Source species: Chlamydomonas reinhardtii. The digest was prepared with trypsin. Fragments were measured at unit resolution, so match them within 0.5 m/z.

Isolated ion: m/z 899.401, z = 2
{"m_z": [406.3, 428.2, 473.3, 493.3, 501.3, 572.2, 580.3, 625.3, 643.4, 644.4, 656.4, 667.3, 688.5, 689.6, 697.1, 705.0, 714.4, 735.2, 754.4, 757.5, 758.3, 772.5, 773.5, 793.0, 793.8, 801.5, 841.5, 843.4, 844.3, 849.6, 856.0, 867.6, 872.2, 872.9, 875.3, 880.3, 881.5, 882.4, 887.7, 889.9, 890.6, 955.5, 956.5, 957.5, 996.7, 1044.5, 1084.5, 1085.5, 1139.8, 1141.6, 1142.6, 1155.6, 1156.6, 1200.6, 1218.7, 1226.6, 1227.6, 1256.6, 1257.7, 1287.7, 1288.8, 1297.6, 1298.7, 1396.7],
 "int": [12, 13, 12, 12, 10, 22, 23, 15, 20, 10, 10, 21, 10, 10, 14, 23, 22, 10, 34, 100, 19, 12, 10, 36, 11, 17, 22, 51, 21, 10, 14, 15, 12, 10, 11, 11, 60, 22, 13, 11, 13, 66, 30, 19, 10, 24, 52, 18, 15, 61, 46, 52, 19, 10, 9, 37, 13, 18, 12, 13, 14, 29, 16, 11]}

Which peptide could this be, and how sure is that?
1. GMAAAVAAAEGGSSSSSSSGR, very high

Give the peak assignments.
y4 at 406.3; y5 at 493.3; y6 at 580.3; y7 at 667.3; y8 at 754.4; y9 at 841.5; y11 at 955.5; y12 at 1084.5; y13 at 1155.6; y14 at 1226.6; y15 at 1297.6; y16 at 1396.7; b6 at 501.3; b7 at 572.2; b8 at 643.4; b9 at 714.4; b10 at 843.4; b13 at 1044.5; b15 at 1218.7; b8-H2O at 625.3; b15-H2O at 1200.6; b16-H2O at 1287.7; a6 at 473.3; precursor-H2O++ at 890.6; b8 M+1 at 644.4; b10 M+1 at 844.3; y11 M+1 at 956.5; y12 M+1 at 1085.5; y13 M+1 at 1156.6; y14 M+1 at 1227.6; b16-H2O M+1 at 1288.8; y15 M+1 at 1298.7